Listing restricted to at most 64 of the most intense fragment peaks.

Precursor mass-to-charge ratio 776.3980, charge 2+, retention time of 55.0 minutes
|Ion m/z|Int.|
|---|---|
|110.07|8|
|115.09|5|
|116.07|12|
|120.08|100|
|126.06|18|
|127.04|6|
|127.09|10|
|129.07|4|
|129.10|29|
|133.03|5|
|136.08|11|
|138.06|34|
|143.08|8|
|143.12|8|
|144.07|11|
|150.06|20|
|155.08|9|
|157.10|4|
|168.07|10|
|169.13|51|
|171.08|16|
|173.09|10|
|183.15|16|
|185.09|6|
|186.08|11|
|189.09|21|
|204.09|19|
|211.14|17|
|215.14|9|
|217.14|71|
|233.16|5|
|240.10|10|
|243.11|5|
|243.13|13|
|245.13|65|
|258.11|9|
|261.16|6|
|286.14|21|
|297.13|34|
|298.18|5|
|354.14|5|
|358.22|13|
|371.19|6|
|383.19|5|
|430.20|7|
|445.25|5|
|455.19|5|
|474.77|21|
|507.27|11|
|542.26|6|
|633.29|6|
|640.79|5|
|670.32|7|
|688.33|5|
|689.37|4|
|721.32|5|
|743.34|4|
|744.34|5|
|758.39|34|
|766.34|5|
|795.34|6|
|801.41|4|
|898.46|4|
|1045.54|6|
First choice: LMIEQNTKSPLFM (high, 90%)
Modified residues: none | Formula: C69H114N16O20S2 | Monoisotopic mass: 1550.7837 Da | Error: -1.4 ppm | Neutral mass: 1550.781 Da
Peak assignments: 120.08 immonium F | 150.06 y1 | 217.14 a2 | 245.13 b2 | 297.13 y2 | 298.18 SPL internal | 358.22 b3 | 371.19 IEQ internal | 445.25 SPLF internal | 507.27 y4 | 1045.54 b9

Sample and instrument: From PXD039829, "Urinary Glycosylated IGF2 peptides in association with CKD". The sample was prepared from Homo sapiens. The sample: material: urine; method: CE-MS/MS, Orbitrap Velos, positive mode, HCD. Protease digestion: not performed.